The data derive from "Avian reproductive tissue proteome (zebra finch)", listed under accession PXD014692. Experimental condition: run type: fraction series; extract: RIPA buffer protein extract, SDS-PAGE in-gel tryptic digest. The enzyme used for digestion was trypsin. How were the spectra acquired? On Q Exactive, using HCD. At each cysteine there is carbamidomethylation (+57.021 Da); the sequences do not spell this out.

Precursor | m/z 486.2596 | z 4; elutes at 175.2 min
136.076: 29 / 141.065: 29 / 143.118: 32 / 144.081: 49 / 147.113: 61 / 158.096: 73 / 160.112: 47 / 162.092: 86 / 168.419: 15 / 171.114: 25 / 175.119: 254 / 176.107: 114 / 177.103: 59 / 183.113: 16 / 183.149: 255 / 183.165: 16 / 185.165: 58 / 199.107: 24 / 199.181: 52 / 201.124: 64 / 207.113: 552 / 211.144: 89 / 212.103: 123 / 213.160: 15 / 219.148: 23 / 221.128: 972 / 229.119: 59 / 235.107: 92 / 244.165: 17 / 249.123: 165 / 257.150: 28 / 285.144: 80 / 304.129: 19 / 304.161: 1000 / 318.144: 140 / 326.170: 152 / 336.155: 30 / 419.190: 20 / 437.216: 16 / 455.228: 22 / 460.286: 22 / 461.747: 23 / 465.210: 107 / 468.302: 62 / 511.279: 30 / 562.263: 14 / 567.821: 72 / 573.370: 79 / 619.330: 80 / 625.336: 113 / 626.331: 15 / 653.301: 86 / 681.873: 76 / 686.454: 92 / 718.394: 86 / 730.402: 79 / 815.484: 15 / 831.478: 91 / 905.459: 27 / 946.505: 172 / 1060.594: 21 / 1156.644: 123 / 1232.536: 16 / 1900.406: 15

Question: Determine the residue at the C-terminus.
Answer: That is arginine (R).

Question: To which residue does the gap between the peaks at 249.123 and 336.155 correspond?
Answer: The interval measures 87.032 and matches serine (S), residue mass 87.032.

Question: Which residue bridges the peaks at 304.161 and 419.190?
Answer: The distance between the peaks is 115.029, which fits the residue mass of aspartate (D), 115.027.

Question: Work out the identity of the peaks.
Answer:
  175.12 y1 +R
  304.16 y2 +E
  419.19 y3 +D
  653.30 y5 +PH
  461.75 y7++ +LR
  511.28 y8++ +V
  567.82 y9++ +L
  625.34 y10++ +D
  681.87 y11++ +L
  730.40 y12++ +P
  249.12 b2 +TF
  336.16 b3 +S
  905.46 y7-NH3
  318.14 b3-H2O
  465.21 b4-H2O
  562.26 b5-H2O
  221.13 a2
  183.15 int PL-CO
  185.17 int LV-CO
  201.12 int LD-CO
  207.11 int FS-CO
  211.14 int PL
  213.16 int LV
  229.12 int LD
  235.11 int FS
  326.17 int PLD

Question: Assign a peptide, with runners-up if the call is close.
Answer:
1. TFSFPLDLVLRPHDER [confident, 99%]

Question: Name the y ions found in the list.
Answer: y1, y2, y3, y5, y7, y8, y9, y10, y11 and y12.

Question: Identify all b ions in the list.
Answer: b2 and b3.